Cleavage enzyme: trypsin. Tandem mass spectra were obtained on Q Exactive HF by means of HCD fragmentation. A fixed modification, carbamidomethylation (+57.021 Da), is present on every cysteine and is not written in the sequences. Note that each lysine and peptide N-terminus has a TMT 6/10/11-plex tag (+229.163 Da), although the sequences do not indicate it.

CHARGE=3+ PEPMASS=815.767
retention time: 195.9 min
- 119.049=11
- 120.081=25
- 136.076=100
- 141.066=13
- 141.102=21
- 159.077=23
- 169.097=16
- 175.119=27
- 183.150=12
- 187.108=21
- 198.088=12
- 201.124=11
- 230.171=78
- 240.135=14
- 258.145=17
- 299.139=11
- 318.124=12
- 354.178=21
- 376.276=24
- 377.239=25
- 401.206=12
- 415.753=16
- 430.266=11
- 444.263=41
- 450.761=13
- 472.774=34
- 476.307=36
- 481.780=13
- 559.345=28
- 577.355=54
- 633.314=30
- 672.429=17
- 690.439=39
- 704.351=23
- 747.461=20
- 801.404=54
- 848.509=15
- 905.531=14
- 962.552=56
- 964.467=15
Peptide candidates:
- FVTIGTGGVTGVYYPAGGAICR, confident, 99%
Mods: only the fixed ones | Theoretical neutral mass: 2444.2725 Da | Matched intensity: 79% | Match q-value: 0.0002 | Order not shown by the fragments: V9-Y13, G17-C21
Fragment assignments: 175.119 is y1, 633.314 is y6, 704.351 is y7, 801.404 is y8, 401.206 is y8++, 964.467 is y9, 377.239 is b1, 476.307 is b2, 577.355 is b3, 690.439 is b4, 747.461 is b5, 848.509 is b6, 905.531 is b7, 962.552 is b8, 318.124 is y2-NH3, 559.345 is b3-H2O, 672.429 is b4-H2O, 141.066 is int GT-H2O, 141.102 is int PA-CO, 159.077 is int GT, 169.097 is int PA, 201.124 is int VT, 240.135 is int GVT-H2O, 258.145 is int GVT, 354.178 is int PAGGA, 120.081 is imm. F, 136.076 is imm. Y, 230.171 is cleaved tag